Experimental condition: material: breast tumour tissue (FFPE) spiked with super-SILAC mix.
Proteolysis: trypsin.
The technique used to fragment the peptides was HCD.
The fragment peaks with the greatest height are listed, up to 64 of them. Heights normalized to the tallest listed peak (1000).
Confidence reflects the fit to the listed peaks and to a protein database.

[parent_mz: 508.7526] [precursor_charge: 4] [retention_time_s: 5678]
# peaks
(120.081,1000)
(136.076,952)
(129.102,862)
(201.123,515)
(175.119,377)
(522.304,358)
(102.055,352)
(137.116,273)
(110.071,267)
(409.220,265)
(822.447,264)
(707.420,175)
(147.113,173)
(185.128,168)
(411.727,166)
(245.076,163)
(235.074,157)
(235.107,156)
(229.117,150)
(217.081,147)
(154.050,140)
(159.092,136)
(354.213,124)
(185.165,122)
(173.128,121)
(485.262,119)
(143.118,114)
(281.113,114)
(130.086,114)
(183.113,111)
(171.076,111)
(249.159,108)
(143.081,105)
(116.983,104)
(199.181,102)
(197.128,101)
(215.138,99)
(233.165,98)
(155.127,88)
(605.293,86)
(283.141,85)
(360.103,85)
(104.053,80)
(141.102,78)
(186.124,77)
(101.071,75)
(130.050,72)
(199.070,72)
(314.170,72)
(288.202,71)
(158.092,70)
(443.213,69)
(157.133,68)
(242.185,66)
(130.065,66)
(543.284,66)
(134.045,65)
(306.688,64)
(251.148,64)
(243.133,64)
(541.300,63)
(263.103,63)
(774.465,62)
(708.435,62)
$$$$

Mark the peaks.
y1	175.119
y3	409.220
y4	522.304
y6	707.420
y6++	354.213
y7	822.447
y7++	411.727
y8++	485.262
b2	235.074
b5	605.293
y1-NH3	158.092
b2-CH4SO	171.076
b5-CH4SO	541.300
internal DED	360.103
immonium E	102.055
immonium M	104.053
immonium F	120.081

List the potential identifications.
* SM[Oxidation]IKEVDEDFDGKLSFR: very high, 99%

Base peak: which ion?
m/z: 120.081 | Ion: immonium F | Description: the immonium ion of phenylalanine

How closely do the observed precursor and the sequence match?
The error is +9.5 ppm relative to the theoretical m/z of 508.7478.

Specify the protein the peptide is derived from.
EF-hand domain-containing protein D1 (EFHD1, Q9BUP0), residues 133 to 149.

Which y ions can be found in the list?
y1, y3, y4, y6, y7 and y8.